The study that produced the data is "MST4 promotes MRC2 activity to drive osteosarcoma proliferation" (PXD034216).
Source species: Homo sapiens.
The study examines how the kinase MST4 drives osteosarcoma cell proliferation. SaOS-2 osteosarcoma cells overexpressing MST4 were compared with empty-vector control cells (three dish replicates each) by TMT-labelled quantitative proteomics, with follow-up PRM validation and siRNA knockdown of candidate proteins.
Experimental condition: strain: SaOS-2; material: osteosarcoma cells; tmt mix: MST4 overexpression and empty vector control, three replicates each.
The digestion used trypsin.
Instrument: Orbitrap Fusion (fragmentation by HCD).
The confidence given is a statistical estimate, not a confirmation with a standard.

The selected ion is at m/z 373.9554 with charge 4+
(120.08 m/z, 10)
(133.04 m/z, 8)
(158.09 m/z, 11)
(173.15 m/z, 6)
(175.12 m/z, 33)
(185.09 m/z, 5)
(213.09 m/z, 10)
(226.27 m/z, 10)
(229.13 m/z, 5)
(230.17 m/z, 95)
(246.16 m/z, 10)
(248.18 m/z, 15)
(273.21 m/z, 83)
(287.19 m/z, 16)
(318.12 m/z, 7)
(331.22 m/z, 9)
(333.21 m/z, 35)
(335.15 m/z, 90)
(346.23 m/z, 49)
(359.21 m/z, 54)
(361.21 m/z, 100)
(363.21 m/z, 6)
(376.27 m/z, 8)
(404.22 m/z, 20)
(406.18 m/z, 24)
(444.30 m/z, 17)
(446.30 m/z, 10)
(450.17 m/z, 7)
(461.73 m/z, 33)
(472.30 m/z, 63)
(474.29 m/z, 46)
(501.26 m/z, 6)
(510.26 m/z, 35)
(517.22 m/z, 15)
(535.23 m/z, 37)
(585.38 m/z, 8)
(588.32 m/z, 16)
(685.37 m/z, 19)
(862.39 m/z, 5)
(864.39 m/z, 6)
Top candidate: [TMT6plex]-MLPDK[TMT6plex]DC[Carbamidomethyl]R
Conf.: 99%
Next best: none
Mods: a TMT 6/10/11-plex tag on the N-terminus, a TMT 6/10/11-plex tag on K5 and carbamidomethylation on C7 | Molecular formula: C57[13C]8H111N15[15N]2O18S2 | Matched intensity: 56% | Bond coverage: 7 of 7 | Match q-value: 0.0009 | From protein: Cofilin-1 (CFL1, P23528) | Location: 74-81 | Precursor neutral mass: 1491.792 Da | Order not fixed by the main ion series: none
Ions assigned:
mz,ion
175.12,y1
335.15,y2
450.17,y3
404.22,y4++
461.73,y5++
510.26,y6++
361.21,b1
474.29,b2
158.09,y1-NH3
318.12,y2-NH3
333.21,a1
446.30,a2
185.09,int PD-CO
213.09,int PD
588.32,int DK[TMT6plex]D
685.37,int PDK[TMT6plex]D
133.04,imm(C(cam))
230.17,cleaved tag